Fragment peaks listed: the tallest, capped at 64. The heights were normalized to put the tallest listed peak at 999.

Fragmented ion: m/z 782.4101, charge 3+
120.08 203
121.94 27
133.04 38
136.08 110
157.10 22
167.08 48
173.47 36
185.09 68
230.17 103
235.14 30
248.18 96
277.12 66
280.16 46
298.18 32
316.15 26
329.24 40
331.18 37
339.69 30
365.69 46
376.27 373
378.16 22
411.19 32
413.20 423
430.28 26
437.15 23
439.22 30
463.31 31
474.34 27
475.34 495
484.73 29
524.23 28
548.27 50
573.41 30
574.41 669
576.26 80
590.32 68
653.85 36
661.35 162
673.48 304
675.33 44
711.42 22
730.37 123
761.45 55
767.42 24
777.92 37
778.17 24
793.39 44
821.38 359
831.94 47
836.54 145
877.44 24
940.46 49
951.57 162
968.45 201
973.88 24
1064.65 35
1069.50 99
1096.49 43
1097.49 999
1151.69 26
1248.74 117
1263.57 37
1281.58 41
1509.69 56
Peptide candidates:
1. (+229.16)-VTC(+57.02)AC(+57.02)FEPSLDYVVVK(+229.16) [99%]
PTMs: a TMT 6/10/11-plex tag on the N-terminus, carbamidomethylation on C3, carbamidomethylation on C5 and a TMT 6/10/11-plex tag on K16
Molecular formula: C100[13C]8H171N21[15N]2O30S2
Precursor mass error: -5.5 ppm
Share of listed intensity explained: 85%
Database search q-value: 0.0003
Protein: Pyrimidine-specific carbamoyl phosphate synthase-aspartate carbamoyl transferase (CTHT_0032600, G0S583)
Location: 785-800
Organism: Chaetomium thermophilum
Annotation:
120.08 Imm-F
133.04 Imm-C(cam)
136.08 Imm-Y
157.10 internal PS-CO
167.08 internal PS-H2O
185.09 internal PS
230.17 tag ion
277.12 internal FE
280.16 internal PSL-H2O
298.18 internal PSL
316.15 internal SLD
329.24 b1
376.27 y1
378.16 internal DYV
413.20 internal PSLD
430.28 b2
437.15 internal C(+57.02)FE
475.34 y2
574.41 y3
576.26 internal PSLDY
590.32 b3
661.35 b4
673.48 y4
675.33 internal PSLDYV
793.39 a5
821.38 b5
836.54 y5
940.46 a6
951.57 y6
968.45 b6
1064.65 y7
1069.50 a7
1097.49 b7
1151.69 y8
1248.74 y9
1263.57 b9-H2O
1281.58 b9
1509.69 b11

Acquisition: The biological material was derived from Thermochaetoides thermophila. Conditions of this sample: strain: CGMCC 3.17990; material: mycelium; medium: CCM medium; time: 3 days growth; temperature: 30, 50 and 55 °C mixed in one TMT set; fraction: 7. Protein digestion was performed with trypsin. Instrument: Q Exactive Plus; fragmentation: HCD.